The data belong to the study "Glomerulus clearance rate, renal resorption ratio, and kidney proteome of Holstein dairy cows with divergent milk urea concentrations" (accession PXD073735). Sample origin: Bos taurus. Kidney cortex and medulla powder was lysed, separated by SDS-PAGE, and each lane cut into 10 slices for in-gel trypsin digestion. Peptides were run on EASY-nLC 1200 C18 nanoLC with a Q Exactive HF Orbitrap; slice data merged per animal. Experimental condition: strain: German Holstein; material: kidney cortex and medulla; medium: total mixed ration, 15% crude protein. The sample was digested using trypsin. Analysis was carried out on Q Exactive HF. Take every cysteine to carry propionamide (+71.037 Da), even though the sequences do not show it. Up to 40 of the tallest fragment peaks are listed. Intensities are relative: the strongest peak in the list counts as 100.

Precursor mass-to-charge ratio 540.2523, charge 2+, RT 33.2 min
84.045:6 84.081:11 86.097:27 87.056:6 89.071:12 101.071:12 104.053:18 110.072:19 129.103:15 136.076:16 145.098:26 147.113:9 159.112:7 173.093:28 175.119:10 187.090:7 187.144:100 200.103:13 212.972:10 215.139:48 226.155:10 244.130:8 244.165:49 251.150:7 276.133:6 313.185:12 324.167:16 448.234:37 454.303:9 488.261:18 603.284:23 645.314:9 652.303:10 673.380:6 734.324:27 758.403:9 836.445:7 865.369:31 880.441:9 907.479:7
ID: TLMMDANQR
P(correct): 99%
Modifications: none | Molecular formula: C42H74N14O15S2 | Theoretical neutral mass: 1078.4899 Da | Precursor mass error: +0.1 ppm | Bonds covered: 5 of 8 | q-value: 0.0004 | Protein match: Mitochondrial enolase superfamily member 1 (ENOSF1, Q2KIA9) | Protein positions: 246-254 | Taxon: Bos taurus | Measured neutral mass: 1078.490 Da
Annotated peaks: {"84.045": "imm(Q-NH3)", "86.097": "imm(L/I)", "87.056": "imm(N)", "101.071": "imm(Q)", "104.053": "imm(M)", "175.119": "y1", "187.144": "a2", "215.139": "b2", "488.261": "y4", "603.284": "y5", "734.324": "y6", "865.369": "y7"}